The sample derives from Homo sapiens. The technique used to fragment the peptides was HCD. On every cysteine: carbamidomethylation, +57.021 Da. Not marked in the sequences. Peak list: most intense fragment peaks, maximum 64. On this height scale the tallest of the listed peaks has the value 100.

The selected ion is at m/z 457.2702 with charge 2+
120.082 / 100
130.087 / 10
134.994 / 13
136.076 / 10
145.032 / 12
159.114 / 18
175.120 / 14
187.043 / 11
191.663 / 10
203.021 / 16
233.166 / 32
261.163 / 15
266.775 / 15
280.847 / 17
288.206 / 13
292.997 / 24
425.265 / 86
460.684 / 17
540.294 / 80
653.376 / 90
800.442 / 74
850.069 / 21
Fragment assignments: 175.12 [y1 +R]; 288.21 [y2 +I]; 425.27 [y3 +H]; 540.29 [y4 +D]; 653.38 [y5 +L]; 800.44 [y6 +F]; 261.16 [b2 +LF]; 233.17 [a2]; 120.08 [F immonium]
Likeliest peptide: LFLDHIR, 85%; alternatively IFLDHLR, 15%
Chemical formula: C43H68N12O10
Theoretical neutral mass: 912.5181 Da
Cleavages seen: 6 of 6
Precursor neutral mass: 912.526 Da
Order taken from the database: none